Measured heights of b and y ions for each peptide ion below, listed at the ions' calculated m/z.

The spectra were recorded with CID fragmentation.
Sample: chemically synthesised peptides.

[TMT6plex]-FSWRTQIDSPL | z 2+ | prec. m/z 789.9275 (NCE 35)
229.155 0.01 = y2; 377.239 0.02 = b1; 465.256 0.03 = y8++; 518.282 0.02 = b6++; 574.824 0.08 = b7++; 632.338 1.00 = b8++;
650.350 0.02 = b3; 675.854 0.21 = b9++; 724.380 0.13 = b10++; 773.404 0.11 = y7; 1035.557 0.01 = b6; 1115.584 0.01 = y9;
1148.641 0.01 = b7; 1202.616 0.03 = y10; 1263.668 0.02 = b8; 1350.700 0.04 = b9

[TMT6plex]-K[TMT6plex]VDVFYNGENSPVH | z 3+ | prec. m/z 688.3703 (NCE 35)
255.145 0.01 = y2; 294.218 0.02 = b1++; 343.752 0.01 = b2++; 352.198 0.10 = y3; 401.265 0.38 = b3++; 439.230 0.02 = y4;
450.800 0.07 = b4++; 524.334 0.15 = b5++; 553.273 0.04 = y5; 582.259 0.01 = y10++; 587.428 0.05 = b1; 605.865 0.14 = b6++;
631.794 0.05 = y11++; 662.887 0.14 = b7++; 682.315 0.03 = y6; 691.398 0.04 = b8++; 739.337 0.04 = y7; 755.919 0.32 = b9++;
801.523 0.07 = b3; 812.940 0.34 = b10++; 853.380 0.05 = y8; 856.456 0.64 = b11++; 900.592 0.04 = b4; 904.983 0.05 = b12++;
954.517 1.00 = b13++; 1016.443 0.03 = y9; 1047.660 0.04 = b5; 1163.512 0.02 = y10; 1210.724 0.02 = b6; 1262.580 0.10 = y11

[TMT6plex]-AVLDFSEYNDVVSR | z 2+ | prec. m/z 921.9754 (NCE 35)
301.207 0.17 = b1; 361.219 0.02 = y3; 400.276 0.24 = b2; 460.288 0.35 = y4; 513.360 0.17 = b3; 575.315 0.03 = y5;
628.387 0.98 = b4; 689.358 0.05 = y6; 775.455 0.18 = b5; 852.421 0.26 = y7; 862.487 0.11 = b6; 981.464 0.07 = y8;
991.530 0.28 = b7; 1068.496 0.21 = y9; 1154.593 0.08 = b8; 1215.564 1.00 = y10; 1268.636 0.05 = b9; 1330.591 0.28 = y11;
1383.663 0.38 = b10; 1443.675 0.28 = y12; 1482.731 0.07 = b11; 1542.743 0.17 = y13; 1581.800 0.05 = b12; 1668.832 0.04 = b13

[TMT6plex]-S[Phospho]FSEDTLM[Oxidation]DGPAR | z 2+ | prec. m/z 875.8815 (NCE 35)
343.209 0.03 = y3; 388.192 0.05 = y7++; 397.169 0.07 = b1; 400.230 1.00 = y4; 515.257 0.08 = y5; 544.237 0.02 = b2;
560.751 0.01 = y10++; 604.267 0.02 = y11++; 631.269 0.02 = b3; 662.293 0.09 = y6; 677.801 0.01 = y12++; 760.312 0.09 = b4;
775.377 0.11 = y7; 976.386 0.06 = b6; 991.451 0.13 = y9; 1089.470 0.02 = b7; 1120.494 0.04 = y10; 1207.526 0.07 = y11;
1236.506 0.07 = b8; 1351.533 0.35 = b9; 1354.594 0.08 = y12; 1576.644 0.03 = b12

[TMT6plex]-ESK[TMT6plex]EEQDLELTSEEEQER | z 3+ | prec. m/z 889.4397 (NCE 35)
359.213 0.02 = b1; 432.220 0.04 = y3; 466.776 0.05 = b4++; 531.298 0.11 = b5++; 561.263 0.05 = y4; 595.327 0.06 = b6++;
652.840 1.00 = b7++; 690.305 0.07 = y5; 709.382 0.19 = b8++; 739.336 0.01 = y12++; 773.904 0.44 = b9++; 803.503 0.03 = b3;
819.348 0.05 = y6; 830.446 0.29 = b10++; 867.887 0.13 = y14++; 880.970 0.12 = b11++; 906.380 0.12 = y7; 924.486 0.02 = b12++;
932.545 0.02 = b4; 989.007 0.10 = b13++; 1007.428 0.17 = y8; 1053.528 0.08 = b14++; 1061.588 0.03 = b5; 1111.037 0.01 = y16++;
1118.049 0.13 = b15++; 1120.512 0.15 = y9; 1154.553 0.03 = y17++; 1182.079 0.02 = b16++; 1189.646 0.01 = b6; 1246.600 0.10 = b17++;
1249.554 0.08 = y10; 1304.673 0.02 = b7; 1362.638 0.25 = y11; 1417.757 0.01 = b8; 1477.665 0.02 = y12; 1546.800 0.02 = b9;
1605.724 0.02 = y13; 1734.766 0.01 = y14